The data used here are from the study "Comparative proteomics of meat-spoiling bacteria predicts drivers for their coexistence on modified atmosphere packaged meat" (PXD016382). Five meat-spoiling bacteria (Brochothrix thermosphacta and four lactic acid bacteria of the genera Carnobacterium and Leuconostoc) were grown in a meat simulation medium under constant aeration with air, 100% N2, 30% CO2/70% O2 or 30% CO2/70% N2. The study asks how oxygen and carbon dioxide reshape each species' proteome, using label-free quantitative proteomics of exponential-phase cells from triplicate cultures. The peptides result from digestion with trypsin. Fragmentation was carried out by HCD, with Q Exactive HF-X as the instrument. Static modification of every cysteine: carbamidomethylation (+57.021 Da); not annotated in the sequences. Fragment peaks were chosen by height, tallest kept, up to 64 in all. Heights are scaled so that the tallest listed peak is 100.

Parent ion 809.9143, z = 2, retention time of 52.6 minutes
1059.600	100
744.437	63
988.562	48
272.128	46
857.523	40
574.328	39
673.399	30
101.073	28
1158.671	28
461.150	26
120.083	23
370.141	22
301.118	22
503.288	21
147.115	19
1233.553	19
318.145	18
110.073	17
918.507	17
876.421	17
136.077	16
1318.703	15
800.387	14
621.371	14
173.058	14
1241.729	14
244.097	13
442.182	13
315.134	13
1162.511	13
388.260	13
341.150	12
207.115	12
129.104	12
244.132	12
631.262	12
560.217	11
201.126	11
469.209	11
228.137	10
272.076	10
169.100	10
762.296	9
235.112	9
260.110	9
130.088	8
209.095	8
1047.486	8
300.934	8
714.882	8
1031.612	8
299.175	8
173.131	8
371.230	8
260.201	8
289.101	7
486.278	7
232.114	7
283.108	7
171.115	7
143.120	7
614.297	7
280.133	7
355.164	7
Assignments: y1 +K (147.115); y2 +I (260.201); y3 +Q (388.260); y4 +D (503.288); y5 +A (574.328); y6 +V (673.399); y7 +A (744.437); y8 +I (857.523); y9 +M (988.562); y10 +A (1059.600); y11 +V (1158.671); y12 +C (1318.703); b2 +GD (173.058); b3 +Q (301.118); b4 +C (461.150); b5 +V (560.217); b6 +A (631.262); b7 +M (762.296); y1-18 (129.104); y1-17 (130.088); y3-17 (371.230); y13-18^2 (714.882); b3-18 (283.108); internal-VA-28 (143.120); internal-VA (171.115); internal-CV-28 (232.114); internal-DQ (244.097); internal-CV (260.110); internal-QC (289.101); internal-ADQ (315.134); Imm-Q (101.073)
Candidates:
1. GDQCVAMIAVADQIK	99%
Mods: only the fixed ones
Theoretical neutral mass: 1617.7855 Da
Precursor mass error: +17.6 ppm
Intensity explained: 60%
Backbone bonds with an ion: 13 of 14
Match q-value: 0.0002
Species: Carnobacterium maltaromaticum
Measured neutral mass: 1617.814 Da
Stretches of unproven order: G1-D2